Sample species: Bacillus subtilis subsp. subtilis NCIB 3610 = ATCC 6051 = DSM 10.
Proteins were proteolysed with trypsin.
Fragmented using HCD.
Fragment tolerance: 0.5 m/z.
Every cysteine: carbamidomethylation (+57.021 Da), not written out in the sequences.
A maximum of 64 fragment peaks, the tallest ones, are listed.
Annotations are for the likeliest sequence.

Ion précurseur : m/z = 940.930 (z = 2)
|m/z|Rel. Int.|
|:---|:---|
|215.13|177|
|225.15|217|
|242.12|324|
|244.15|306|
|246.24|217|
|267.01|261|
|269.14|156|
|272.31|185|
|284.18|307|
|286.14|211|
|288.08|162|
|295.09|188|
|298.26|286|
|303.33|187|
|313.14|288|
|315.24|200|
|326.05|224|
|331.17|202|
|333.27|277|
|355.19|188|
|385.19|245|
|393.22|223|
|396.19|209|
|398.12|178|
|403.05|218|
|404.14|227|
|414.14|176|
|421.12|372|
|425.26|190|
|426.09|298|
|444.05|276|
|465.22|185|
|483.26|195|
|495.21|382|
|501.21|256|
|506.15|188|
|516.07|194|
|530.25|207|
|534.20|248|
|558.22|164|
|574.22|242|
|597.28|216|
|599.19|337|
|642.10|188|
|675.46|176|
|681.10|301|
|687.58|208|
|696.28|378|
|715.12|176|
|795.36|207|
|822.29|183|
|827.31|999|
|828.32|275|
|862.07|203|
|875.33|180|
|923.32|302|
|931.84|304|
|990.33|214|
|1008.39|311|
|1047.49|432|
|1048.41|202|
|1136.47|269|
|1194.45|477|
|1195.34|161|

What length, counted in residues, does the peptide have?
Residues: 15.

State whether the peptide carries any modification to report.
No, none.

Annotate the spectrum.
  333.27 y2 +WK
  599.19 y4 +HE
  827.31 y6 +PM
  990.33 y7 +Y
  1047.49 y8 +G
  1194.45 y9 +F
  286.14 b3 +GLD
  414.14 b4 +Q
  574.22 b5 +C
  396.19 b4-H2O
  931.84 prec-H2O++
  828.32 y6 isotope
  1048.41 y8 isotope
  1195.34 y9 isotope

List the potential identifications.
GLDQCLFGYPMHEWK (very high)

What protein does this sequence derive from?
Transcriptional regulator MraZ (mraZ, P55343), residues 35 to 49.

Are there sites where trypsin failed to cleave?
Zero.